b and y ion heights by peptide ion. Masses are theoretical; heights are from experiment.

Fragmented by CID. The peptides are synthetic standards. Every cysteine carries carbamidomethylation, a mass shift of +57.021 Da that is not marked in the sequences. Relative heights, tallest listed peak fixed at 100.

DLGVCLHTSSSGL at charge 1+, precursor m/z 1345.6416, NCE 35
385.21 / 1 [b4]
450.22 / 1 [y5]
545.24 / 2 [b5]
551.27 / 2 [y6]
658.32 / 9 [b6]
688.33 / 51 [y7]
795.38 / 73 [b7]
801.41 / 18 [y8]
896.43 / 85 [b8]
961.44 / 38 [y9]
983.46 / 45 [b9]
1060.51 / 7 [y10]
1070.49 / 34 [b10]
1117.53 / 41 [y11]
1157.53 / 39 [b11]
1214.55 / 37 [b12]
1230.61 / 100 [y12]

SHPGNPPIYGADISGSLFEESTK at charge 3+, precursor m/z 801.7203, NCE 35
225.10 / 1 [b2]
247.11 / 1 [b5^2]
248.16 / 1 [y2]
295.64 / 1 [b6^2]
297.14 / 1 [y5^2]
322.15 / 1 [b3]
335.19 / 8 [y3]
344.16 / 2 [b7^2]
379.17 / 2 [b4]
400.71 / 2 [b8^2]
427.22 / 1 [y7^2]
464.24 / 13 [y4]
482.24 / 6 [b9^2]
493.22 / 7 [b5]
499.25 / 2 [y9^2]
510.75 / 3 [b10^2]
542.76 / 5 [y10^2]
546.27 / 12 [b11^2]
590.27 / 4 [b6]
593.28 / 21 [y5]
599.30 / 6 [y11^2]
603.78 / 30 [b12^2]
660.32 / 65 [b13^2]
687.32 / 4 [b7]
692.34 / 5 [y13^2]
703.84 / 100 [b14^2]
720.85 / 8 [y14^2]
732.35 / 17 [b15^2]
740.35 / 60 [y6]
775.87 / 35 [b16^2]
802.38 / 1 [y15^2]
832.41 / 32 [b17^2]
853.43 / 20 [y7]
905.94 / 41 [b18^2]
907.45 / 8 [y17^2]
940.46 / 19 [y8]
955.97 / 4 [y18^2]
963.47 / 11 [b9]
970.46 / 36 [b19^2]
997.48 / 66 [y9]
1020.49 / 6 [b10]
1034.98 / 38 [b20^2]
1041.50 / 2 [y20^2]
1078.50 / 17 [b21^2]
1084.52 / 82 [y10]
1090.03 / 5 [y21^2]
1091.53 / 5 [b11]
1129.02 / 10 [b22^2]
1158.56 / 3 [y22^2]
1197.60 / 7 [y11]
1206.55 / 9 [b12]
1312.63 / 7 [y12]
1319.64 / 6 [b13]
1383.66 / 1 [y13]
1440.69 / 1 [y14]
1463.69 / 1 [b15]

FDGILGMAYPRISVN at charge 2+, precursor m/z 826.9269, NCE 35
232.13 / 1 [y2]
263.10 / 1 [b2]
319.16 / 2 [y3]
320.12 / 4 [b3]
432.25 / 1 [y4]
433.21 / 5 [b4]
460.25 / 1 [y8^2]
546.29 / 9 [b5]
554.28 / 1 [y10^2]
588.35 / 5 [y5]
603.31 / 5 [b6]
610.83 / 2 [y11^2]
611.31 / 2 [b11^2]
667.37 / 4 [y12^2]
685.40 / 100 [y6]
695.88 / 15 [y13^2]
711.37 / 6 [b13^2]
734.35 / 15 [b7]
760.90 / 28 [b14^2]
805.39 / 25 [b8]
848.46 / 59 [y7]
919.50 / 45 [y8]
968.45 / 44 [b9]
1050.54 / 12 [y9]
1065.51 / 2 [b10]
1107.56 / 45 [y10]
1220.65 / 25 [y11]
1221.61 / 20 [b11]
1333.73 / 1 [y12]
1334.69 / 6 [b12]
1390.75 / 1 [y13]
1421.72 / 2 [b13]
1520.79 / 1 [b14]

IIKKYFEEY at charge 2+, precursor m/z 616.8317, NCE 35
182.08 / 6 [y1]
227.18 / 15 [b2]
242.19 / 2 [b4^2]
311.12 / 7 [y2]
355.27 / 3 [b3]
397.25 / 1 [b6^2]
440.17 / 3 [y3]
461.77 / 3 [b7^2]
483.37 / 6 [b4]
503.75 / 81 [y7^2]
526.29 / 59 [b8^2]
560.29 / 46 [y8^2]
587.23 / 7 [y4]
646.43 / 15 [b5]
750.30 / 8 [y5]
793.50 / 14 [b6]
878.39 / 35 [y6]
922.54 / 30 [b7]
1006.49 / 100 [y7]
1051.58 / 11 [b8]
1119.57 / 6 [y8]

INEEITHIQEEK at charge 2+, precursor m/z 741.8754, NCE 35
228.13 / 5 [b2]
276.16 / 11 [y2]
357.18 / 8 [b3]
392.20 / 1 [y6^2]
405.20 / 7 [y3]
419.21 / 1 [b7^2]
442.73 / 1 [y7^2]
486.22 / 24 [b4]
499.27 / 3 [y8^2]
533.26 / 23 [y4]
539.78 / 1 [b9^2]
563.79 / 11 [y9^2]
599.30 / 6 [b5]
604.30 / 2 [b10^2]
628.31 / 37 [y10^2]
646.34 / 33 [y5]
668.82 / 5 [b11^2]
685.33 / 64 [y11^2]
700.35 / 4 [b6]
783.40 / 49 [y6]
837.41 / 20 [b7]
884.45 / 100 [y7]
950.49 / 34 [b8]
997.53 / 41 [y8]
1078.55 / 21 [b9]
1126.57 / 25 [y9]
1207.60 / 32 [b10]
1255.62 / 20 [y10]
1336.64 / 18 [b11]
1369.66 / 2 [y11]

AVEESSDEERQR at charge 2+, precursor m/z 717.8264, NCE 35
300.16 / 9 [b3]
303.18 / 36 [y2]
416.70 / 4 [y6^2]
429.20 / 4 [b4]
459.28 / 50 [y3]
460.22 / 10 [y7^2]
503.73 / 100 [y8^2]
516.23 / 6 [b5]
568.25 / 58 [y9^2]
588.32 / 38 [y4]
603.26 / 18 [b6]
632.77 / 23 [y10^2]
682.31 / 23 [y11^2]
832.39 / 2 [y6]
847.33 / 15 [b8]
919.42 / 3 [y7]
976.37 / 4 [b9]
1006.45 / 9 [y8]
1132.48 / 9 [b10]
1260.53 / 15 [b11]

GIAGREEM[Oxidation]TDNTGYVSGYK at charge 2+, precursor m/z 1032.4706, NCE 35
310.18 / 3 [y2]
367.20 / 3 [y3]
454.23 / 26 [y4]
455.27 / 4 [b5]
494.74 / 1 [y9^2]
552.25 / 3 [y10^2]
553.30 / 16 [y5]
584.32 / 5 [b6]
646.28 / 6 [b12^2]
674.79 / 4 [b13^2]
676.30 / 2 [y12^2]
713.36 / 19 [b7]
716.36 / 6 [y6]
740.82 / 2 [y13^2]
756.33 / 4 [b14^2]
773.38 / 18 [y7]
805.34 / 3 [y14^2]
849.38 / 3 [b16^2]
860.39 / 11 [b8]
874.43 / 7 [y8]
883.39 / 1 [y15^2]
911.90 / 4 [y16^2]
947.42 / 12 [y17^2]
959.42 / 3 [b18^2]
961.44 / 7 [b9]
988.47 / 100 [y9]
1076.47 / 47 [b10]
1103.50 / 7 [y10]
1190.51 / 6 [b11]
1204.55 / 8 [y11]
1291.56 / 8 [b12]
1348.58 / 7 [b13]
1351.58 / 8 [y12]
1480.63 / 2 [y13]
1511.64 / 11 [b14]
1609.67 / 3 [y14]
1610.71 / 26 [b15]
1697.74 / 7 [b16]
1754.77 / 4 [b17]
1822.79 / 1 [y16]
1917.83 / 2 [b18]

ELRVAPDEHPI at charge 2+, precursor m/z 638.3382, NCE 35
229.15 / 10 [y2]
243.13 / 1 [b2]
285.17 / 1 [b5^2]
333.70 / 1 [b6^2]
354.17 / 1 [y6^2]
366.21 / 1 [y3]
391.21 / 1 [b7^2]
399.24 / 1 [b3]
439.22 / 1 [y8^2]
455.74 / 1 [b8^2]
495.26 / 12 [y4]
498.30 / 1 [b4]
517.27 / 1 [y9^2]
524.26 / 12 [b9^2]
569.34 / 3 [b5]
572.79 / 7 [b10^2]
573.82 / 13 [y10^2]
610.28 / 100 [y5]
666.39 / 1 [b6]
707.34 / 2 [y6]
778.37 / 1 [y7]
781.42 / 23 [b7]
877.44 / 1 [y8]
910.46 / 8 [b8]
1033.54 / 1 [y9]
1047.52 / 20 [b9]
1144.57 / 1 [b10]
1146.63 / 1 [y10]

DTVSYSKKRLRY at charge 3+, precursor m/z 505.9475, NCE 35
182.08 / 2 [y1]
217.08 / 11 [b2]
226.14 / 1 [y3^2]
304.19 / 1 [y4^2]
316.15 / 1 [b3]
338.18 / 1 [y2]
368.23 / 2 [y5^2]
391.19 / 1 [b7^2]
403.18 / 2 [b4]
432.28 / 3 [y6^2]
455.24 / 1 [b8^2]
475.80 / 18 [y7^2]
533.29 / 1 [b9^2]
557.33 / 26 [y8^2]
566.25 / 1 [b5]
607.37 / 2 [y4]
650.38 / 100 [y10^2]
653.28 / 1 [b6]
700.90 / 2 [y11^2]
735.46 / 1 [y5]
781.37 / 1 [b7]
863.56 / 1 [y6]
909.47 / 1 [b8]
950.59 / 1 [y7]
1178.65 / 1 [b10]

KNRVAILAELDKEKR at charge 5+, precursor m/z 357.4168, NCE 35
101.74 / 1 [y2^3]
144.76 / 1 [y3^3]
152.11 / 1 [y2^2]
166.78 / 1 [b4^3]
175.12 / 3 [y1]
187.46 / 6 [y4^3]
190.46 / 1 [b5^3]
200.13 / 1 [b3^2]
216.63 / 1 [y3^2]
228.15 / 1 [b6^3]
243.15 / 1 [b2]
263.49 / 18 [y6^3]
265.84 / 1 [b7^3]
280.68 / 7 [y4^2]
285.18 / 3 [b5^2]
289.52 / 2 [b8^3]
303.21 / 4 [y2]
306.51 / 7 [y7^3]
330.19 / 21 [y8^3]
338.19 / 22 [y5^2]
341.72 / 63 [b6^2]
367.88 / 1 [y9^3]
370.23 / 1 [b10^3]
394.73 / 62 [y6^2]
398.26 / 100 [b7^2]
399.25 / 11 [b3]
429.25 / 1 [y11^3]
432.26 / 2 [y3]
433.78 / 55 [b8^2]
451.27 / 10 [b12^3]
459.26 / 68 [y7^2]
462.28 / 1 [y12^3]
494.77 / 25 [y8^2]
498.30 / 24 [b9^2]
498.31 / 24 [b4]
514.31 / 1 [y13^3]
536.99 / 1 [b14^3]
551.32 / 1 [y9^2]
552.32 / 1 [y14^3]
560.35 / 1 [y4]
569.35 / 1 [b5]
607.86 / 1 [y10^2]
612.36 / 4 [b11^2]
643.38 / 1 [y11^2]
675.38 / 1 [y5]
676.41 / 1 [b12^2]
682.44 / 2 [b6]
795.52 / 1 [b7]

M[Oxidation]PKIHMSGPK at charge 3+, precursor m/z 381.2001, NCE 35
147.11 / 10 [y1]
151.10 / 2 [y3^2]
187.10 / 3 [b3^2]
243.64 / 19 [b4^2]
244.17 / 9 [y2]
245.10 / 5 [b2]
260.13 / 14 [y5^2]
301.19 / 18 [y3]
312.17 / 48 [b5^2]
328.66 / 26 [y6^2]
373.19 / 9 [b3]
377.69 / 1 [b6^2]
385.20 / 36 [y7^2]
388.22 / 37 [y4]
421.21 / 6 [b7^2]
449.72 / 54 [b8^2]
486.27 / 6 [b4]
497.78 / 61 [y9^2]
498.24 / 100 [b9^2]
519.26 / 68 [y5]
623.33 / 16 [b5]
656.32 / 4 [y6]
754.37 / 2 [b6]
769.40 / 2 [y7]
841.41 / 1 [b7]
898.43 / 1 [b8]

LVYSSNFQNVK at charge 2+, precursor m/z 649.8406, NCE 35
213.16 / 11 [b2]
246.18 / 2 [y2]
318.18 / 1 [y5^2]
360.22 / 11 [y3]
376.22 / 9 [b3]
462.23 / 1 [y8^2]
463.26 / 4 [b4]
488.28 / 13 [y4]
543.76 / 100 [y9^2]
550.29 / 3 [b5]
593.30 / 4 [y10^2]
635.35 / 13 [y5]
664.33 / 2 [b6]
749.39 / 14 [y6]
811.40 / 4 [b7]
836.43 / 19 [y7]
923.46 / 29 [y8]
939.46 / 4 [b8]
1053.50 / 2 [b9]
1086.52 / 51 [y9]
1152.57 / 7 [b10]
1185.59 / 1 [y10]